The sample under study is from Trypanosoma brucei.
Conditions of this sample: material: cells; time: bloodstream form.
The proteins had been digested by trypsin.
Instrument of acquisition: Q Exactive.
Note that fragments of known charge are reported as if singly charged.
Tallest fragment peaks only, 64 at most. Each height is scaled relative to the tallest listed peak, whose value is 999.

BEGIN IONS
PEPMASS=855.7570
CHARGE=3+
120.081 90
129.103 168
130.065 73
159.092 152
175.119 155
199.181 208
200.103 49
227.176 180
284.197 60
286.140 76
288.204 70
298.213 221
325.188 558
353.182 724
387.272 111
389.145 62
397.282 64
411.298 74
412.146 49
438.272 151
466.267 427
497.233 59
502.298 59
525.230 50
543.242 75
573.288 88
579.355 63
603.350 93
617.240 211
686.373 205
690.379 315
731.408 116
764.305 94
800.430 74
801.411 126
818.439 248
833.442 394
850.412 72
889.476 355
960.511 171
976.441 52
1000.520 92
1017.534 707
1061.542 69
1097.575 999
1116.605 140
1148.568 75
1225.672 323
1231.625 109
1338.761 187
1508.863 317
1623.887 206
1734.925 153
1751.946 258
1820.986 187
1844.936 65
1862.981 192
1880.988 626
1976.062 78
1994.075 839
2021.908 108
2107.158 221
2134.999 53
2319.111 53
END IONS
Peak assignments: 175.119 [y1 +R]; 288.204 [y2 +L]; 387.272 [y3 +V]; 502.298 [y4 +D]; 603.350 [y5 +T]; 690.379 [y6 +S]; 818.439 [y7 +Q]; 889.476 [y8 +A]; 960.511 [y9 +A]; 1017.534 [y10 +G]; 1116.605 [y11 +V]; 1231.625 [y12 +D]; 573.288 [b5]; 686.373 [b6 +I]; 833.442 [b7 +F]; 1061.542 [b9 +PM]; 1148.568 [b10 +S]; 800.430 [y7-H2O]; 801.411 [y7-NH3]; 2319.111 [y21-NH3]; 200.103 [GAA internal]; 389.145 [SWD internal]; 617.240 [PMSWD internal]; 120.081 [immonium F]; 159.092 [immonium W]
Best match: KTDEVIFPMSWDVGAAQSTDVLR
ID confidence: confident
Molecular formula: C113H177N29O37S; Calculated mass: 2564.2581 Da; Precursor mass error: -3.5 ppm; Explained intensity: 33%; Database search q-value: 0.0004; Protein: Ubiquitin carboxyl-terminal hydrolase, putative (Tb11.01.4060, Q382V7); Residues: 464-486; Precursor neutral mass: 2564.249 Da; Order not fixed by the main ion series: K1-V5, P8-M9